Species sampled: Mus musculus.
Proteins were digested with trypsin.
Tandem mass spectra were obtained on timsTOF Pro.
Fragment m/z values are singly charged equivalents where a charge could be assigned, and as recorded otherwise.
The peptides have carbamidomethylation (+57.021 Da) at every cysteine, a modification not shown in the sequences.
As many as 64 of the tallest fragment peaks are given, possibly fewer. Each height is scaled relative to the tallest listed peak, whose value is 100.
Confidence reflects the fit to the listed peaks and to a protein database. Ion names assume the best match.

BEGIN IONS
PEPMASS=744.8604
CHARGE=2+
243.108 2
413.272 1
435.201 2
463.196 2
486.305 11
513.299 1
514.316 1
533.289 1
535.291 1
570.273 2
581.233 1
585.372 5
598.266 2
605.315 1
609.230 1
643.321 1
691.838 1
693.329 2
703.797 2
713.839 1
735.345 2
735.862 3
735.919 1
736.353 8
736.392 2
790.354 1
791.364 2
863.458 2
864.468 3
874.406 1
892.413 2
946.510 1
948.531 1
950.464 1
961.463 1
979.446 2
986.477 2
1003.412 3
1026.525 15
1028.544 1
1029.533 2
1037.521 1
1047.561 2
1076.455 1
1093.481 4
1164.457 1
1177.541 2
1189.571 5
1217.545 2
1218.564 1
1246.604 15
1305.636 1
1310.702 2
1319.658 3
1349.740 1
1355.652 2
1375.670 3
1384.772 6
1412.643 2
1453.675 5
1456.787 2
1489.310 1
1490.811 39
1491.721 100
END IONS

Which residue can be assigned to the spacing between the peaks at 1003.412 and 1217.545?
gap=214.133; residue=lysine (K) with hydroxyisobutyrylation; residue mass=214.132

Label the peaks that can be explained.
243.11 [b2], 435.20 [a4], 463.20 [b4], 486.31 [y3], 585.37 [y4], 609.23 [b5-NH3], 735.86 [prec-H2O^2+], 736.35 [prec-NH3^2+], 863.46 [y6], 1003.41 [b8], 1026.53 [y7], 1189.57 [y8], 1217.55 [b9], 1246.60 [y9]

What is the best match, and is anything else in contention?
NQGYYDYVK[hydroxyisobutyryl]PR (90%)